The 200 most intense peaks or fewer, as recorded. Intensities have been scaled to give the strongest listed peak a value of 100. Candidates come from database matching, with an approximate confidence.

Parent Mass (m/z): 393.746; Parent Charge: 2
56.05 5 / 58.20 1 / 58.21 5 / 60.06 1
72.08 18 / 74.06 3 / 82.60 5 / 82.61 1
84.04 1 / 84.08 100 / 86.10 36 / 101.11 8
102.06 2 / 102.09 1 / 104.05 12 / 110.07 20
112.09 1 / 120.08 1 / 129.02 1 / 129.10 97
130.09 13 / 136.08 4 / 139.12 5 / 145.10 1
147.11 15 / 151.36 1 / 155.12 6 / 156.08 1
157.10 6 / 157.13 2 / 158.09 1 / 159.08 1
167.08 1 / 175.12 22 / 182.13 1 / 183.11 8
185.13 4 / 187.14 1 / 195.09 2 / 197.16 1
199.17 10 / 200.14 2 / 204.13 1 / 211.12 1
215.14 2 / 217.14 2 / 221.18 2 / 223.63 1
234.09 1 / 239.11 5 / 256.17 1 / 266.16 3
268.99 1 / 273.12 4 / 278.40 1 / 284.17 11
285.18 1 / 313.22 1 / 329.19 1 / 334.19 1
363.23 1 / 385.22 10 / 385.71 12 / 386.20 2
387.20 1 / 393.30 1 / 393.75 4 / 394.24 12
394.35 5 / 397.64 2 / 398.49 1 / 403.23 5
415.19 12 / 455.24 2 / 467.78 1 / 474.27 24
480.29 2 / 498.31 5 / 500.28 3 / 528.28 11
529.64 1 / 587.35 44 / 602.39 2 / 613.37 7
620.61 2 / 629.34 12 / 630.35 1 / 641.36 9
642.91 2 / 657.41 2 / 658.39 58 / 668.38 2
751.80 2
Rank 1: KAIAIDR
Confidence in the match: 0.99
Modified residues: none | Calculated monoisotopic mass: 785.4759 Da | Matched intensity: 47% | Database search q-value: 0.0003 | Protein match: YmdB family metallophosphoesterase (FUT82_07100, A0A0B7GTM3) | Position in protein: 258-264 | Residues the ladder does not order: I5-D6
What each peak is: 84.08 [immonium K-NH3] | 86.10 [immonium L/I] | 101.11 [a1] | 112.09 [immonium R-NH3] | 158.09 [y1-NH3] | 175.12 [y1] | 182.13 [b2-H2O] | 183.11 [b2-NH3] | 200.14 [b2] | 256.17 [internal-AIA] | 273.12 [y2-NH3] | 313.22 [b3] | 385.22 [y3-H2O] | 386.20 [y3-NH3] | 393.75 [prec(2+)] | 403.23 [y3] | 474.27 [y4] | 587.35 [y5] | 641.36 [y6-NH3] | 658.39 [y6]

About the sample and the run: Experimental condition: organism: Treponema phagedenis; material: cell pellet. The digest was prepared with trypsin. Data acquired on Q Exactive.